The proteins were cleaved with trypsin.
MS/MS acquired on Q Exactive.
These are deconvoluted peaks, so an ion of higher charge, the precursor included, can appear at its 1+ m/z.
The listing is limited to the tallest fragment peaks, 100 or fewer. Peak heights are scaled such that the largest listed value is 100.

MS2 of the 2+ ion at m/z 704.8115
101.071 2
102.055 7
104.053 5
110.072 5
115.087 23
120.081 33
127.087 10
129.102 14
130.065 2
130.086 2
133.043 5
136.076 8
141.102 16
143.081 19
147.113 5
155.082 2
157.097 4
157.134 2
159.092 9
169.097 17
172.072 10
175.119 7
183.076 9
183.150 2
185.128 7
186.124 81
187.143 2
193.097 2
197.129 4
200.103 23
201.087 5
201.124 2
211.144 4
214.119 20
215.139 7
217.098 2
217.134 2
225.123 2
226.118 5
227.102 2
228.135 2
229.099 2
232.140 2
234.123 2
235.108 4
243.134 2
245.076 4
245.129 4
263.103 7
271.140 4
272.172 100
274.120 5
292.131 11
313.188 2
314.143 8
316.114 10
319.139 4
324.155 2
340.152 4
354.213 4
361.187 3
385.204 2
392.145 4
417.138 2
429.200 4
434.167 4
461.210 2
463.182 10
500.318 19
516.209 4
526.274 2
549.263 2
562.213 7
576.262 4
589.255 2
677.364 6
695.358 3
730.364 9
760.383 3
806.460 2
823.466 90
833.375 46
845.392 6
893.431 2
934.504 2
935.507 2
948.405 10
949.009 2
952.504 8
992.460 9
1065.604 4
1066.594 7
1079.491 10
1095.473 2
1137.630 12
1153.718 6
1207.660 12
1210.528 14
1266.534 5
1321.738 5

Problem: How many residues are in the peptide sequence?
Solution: It contains 12 residues.

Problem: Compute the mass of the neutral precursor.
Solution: A neutral mass of 1407.608 Da follows from (m/z − 1.00728) × 2.

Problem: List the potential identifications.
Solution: {"(+43.01)-VGNFDPFSDDPR": "high"}

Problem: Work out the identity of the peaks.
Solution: 115.087 a1, 120.081 Imm-F, 143.081 b1, 175.119 y1, 200.103 b2, 272.172 y2, 314.143 b3, 319.139 internal GNF, 434.167 internal GNFD, 461.210 b4, 562.213 internal PFSDD, 589.255 y5, 833.375 y7, 948.405 y8, 1095.473 y9, 1266.534 y11

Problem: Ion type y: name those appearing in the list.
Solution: y1, y2, y5, y7, y8, y9 and y11.